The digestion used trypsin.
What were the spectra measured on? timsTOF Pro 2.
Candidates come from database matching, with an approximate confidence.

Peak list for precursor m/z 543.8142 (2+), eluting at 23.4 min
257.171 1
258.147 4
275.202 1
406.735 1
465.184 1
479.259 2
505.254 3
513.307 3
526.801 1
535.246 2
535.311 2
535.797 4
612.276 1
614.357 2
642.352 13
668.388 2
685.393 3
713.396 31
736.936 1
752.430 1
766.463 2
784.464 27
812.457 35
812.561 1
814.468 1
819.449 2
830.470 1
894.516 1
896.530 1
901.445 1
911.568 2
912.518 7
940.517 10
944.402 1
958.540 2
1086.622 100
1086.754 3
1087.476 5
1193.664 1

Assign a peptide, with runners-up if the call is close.
RLSVGEAVQK
Chance of being right: 98%

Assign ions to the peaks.
258.147 -> y2-NH3+; 406.735 -> b8++; 513.307 -> b5+; 535.311 -> p-NH3++; 614.357 -> a6+; 642.352 -> b6+; 685.393 -> a7+; 713.396 -> b7+; 784.464 -> a8+; 812.457 -> b8+; 912.518 -> y9-H2O+; 940.517 -> b9+; 1086.622 -> p+

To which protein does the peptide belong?
Envoplakin (EVPL, Q92817), residues 1914 to 1923.

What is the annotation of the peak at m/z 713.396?
The ion at m/z 713.396 is b7+, corresponding to the first 7 residues (RLSVGEA), charge 1+.

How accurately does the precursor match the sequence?
The mass error is -5.0 ppm, as the calculated m/z is 543.8169.

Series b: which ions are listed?
b5, b6, b7, b8 and b9.